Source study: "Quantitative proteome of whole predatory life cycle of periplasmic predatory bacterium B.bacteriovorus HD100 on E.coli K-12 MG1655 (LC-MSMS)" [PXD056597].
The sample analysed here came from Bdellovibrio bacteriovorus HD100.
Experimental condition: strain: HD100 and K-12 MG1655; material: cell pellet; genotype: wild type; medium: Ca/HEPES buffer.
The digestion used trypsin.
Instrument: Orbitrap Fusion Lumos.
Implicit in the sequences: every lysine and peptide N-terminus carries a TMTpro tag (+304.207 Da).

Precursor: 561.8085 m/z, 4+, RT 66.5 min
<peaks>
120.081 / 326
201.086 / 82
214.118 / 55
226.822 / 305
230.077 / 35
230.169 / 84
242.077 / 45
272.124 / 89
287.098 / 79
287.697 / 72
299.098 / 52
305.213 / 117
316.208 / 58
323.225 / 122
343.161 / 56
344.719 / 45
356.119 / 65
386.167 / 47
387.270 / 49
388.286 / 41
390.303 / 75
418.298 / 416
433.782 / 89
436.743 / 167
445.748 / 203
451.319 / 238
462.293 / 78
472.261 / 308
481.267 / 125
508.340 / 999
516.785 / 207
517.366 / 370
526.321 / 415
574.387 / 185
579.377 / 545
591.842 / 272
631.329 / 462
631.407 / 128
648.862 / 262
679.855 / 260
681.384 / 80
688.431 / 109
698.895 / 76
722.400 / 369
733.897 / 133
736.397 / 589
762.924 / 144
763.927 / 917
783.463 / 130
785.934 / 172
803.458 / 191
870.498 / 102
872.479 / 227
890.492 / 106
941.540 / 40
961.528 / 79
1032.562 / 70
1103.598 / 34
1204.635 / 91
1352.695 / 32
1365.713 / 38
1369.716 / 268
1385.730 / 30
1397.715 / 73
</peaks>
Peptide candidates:
1) IVGGGDSAAAAEASGFAGK, probability 99%
Chemical formula: C85[13C]14H160N22[15N]4O32; Precursor error: +0.3 ppm; Cleavages seen: 16 of 18; Protein match: Phosphoglycerate kinase (pgk, P62410); Position in protein: 352-370; Species: Bdellovibrio bacteriovorus; Residues the ladder does not order: A11-E12, G15-F16
Assignments: 120.081: imm F, 214.118: int. VGG, 230.077: int. GGD, 272.124: int. AAE, 287.098: int. GGGD, 305.213: cleaved tag, 343.161: int. AAAE, 390.303: a1, 418.298: b1, 451.319: y1, 508.340: y2, 517.366: b2, 574.387: b3, 579.377: y3, 631.407: b4, 688.431: b5, 783.463: y5, 803.458: b6, 870.498: y6, 872.479: b7-H2O, 890.492: b7, 941.540: y7, 961.528: b8, 1032.562: b9, 1103.598: b10